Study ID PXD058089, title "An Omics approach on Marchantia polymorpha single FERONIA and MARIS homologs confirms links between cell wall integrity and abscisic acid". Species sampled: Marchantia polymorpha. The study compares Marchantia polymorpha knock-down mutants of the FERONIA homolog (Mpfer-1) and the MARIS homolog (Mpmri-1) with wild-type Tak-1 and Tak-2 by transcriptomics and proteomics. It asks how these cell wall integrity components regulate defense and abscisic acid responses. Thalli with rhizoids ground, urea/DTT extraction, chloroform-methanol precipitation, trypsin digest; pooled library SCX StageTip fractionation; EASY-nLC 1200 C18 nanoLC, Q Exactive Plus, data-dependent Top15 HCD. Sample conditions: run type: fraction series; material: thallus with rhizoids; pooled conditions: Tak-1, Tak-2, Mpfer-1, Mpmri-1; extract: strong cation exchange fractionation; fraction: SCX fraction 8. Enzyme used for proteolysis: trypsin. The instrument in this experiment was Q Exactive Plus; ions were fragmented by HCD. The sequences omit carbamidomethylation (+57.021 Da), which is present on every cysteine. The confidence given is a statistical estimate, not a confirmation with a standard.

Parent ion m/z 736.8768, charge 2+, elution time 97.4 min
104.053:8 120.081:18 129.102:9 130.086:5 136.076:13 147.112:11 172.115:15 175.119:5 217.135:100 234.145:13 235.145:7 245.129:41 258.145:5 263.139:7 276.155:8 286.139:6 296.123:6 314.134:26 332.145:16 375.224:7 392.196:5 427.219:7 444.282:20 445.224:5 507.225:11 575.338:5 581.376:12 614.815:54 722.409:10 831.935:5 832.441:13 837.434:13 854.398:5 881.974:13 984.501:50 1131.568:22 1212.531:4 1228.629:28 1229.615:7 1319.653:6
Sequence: MIPFFDFSLVEK
Assignment confidence: confident
Calculated mass: 1471.7421 Da; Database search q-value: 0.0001; Measured neutral mass: 1471.739 Da
Fragment annotation:
- 147.112: y1 +K
- 276.155: y2 +E
- 375.224: y3 +V
- 575.338: y5 +SL
- 722.409: y6 +F
- 837.434: y7 +D
- 984.501: y8 +F
- 1131.568: y9 +F
- 1228.629: y10 +P
- 614.815: y10²⁺
- 245.129: b2 +MI
- 129.102: y1-H2O
- 130.086: y1-NH3
- 258.145: y2-H2O
- 217.135: a2
- 392.196: int PFF
- 507.225: int PFFD
- 104.053: Imm-M
- 120.081: Imm-F